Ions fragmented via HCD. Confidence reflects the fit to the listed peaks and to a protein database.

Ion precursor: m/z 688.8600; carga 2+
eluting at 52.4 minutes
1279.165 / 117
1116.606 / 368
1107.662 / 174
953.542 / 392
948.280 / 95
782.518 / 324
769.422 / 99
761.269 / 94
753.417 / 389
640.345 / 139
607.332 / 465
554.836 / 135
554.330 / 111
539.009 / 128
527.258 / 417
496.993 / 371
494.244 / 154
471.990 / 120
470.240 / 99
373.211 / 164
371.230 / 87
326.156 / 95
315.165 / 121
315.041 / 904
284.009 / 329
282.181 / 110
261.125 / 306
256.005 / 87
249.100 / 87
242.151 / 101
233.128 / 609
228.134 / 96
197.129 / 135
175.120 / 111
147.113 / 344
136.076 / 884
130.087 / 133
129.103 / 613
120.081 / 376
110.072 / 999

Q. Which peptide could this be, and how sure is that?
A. YPYSILLGHEGK (90%)

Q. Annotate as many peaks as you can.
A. 110.07 immonium H; 129.10 y1-H2O; 130.09 y1-NH3; 136.08 immonium Y; 147.11 y1; 233.13 a2; 261.13 b2; 315.17 y3-H2O; 470.24 y4; 527.26 y5; 607.33 y11^2+; 640.35 y6; 953.54 y9; 1116.61 y10

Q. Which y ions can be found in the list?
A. y1, y4, y5, y6, y9, y10 and y11.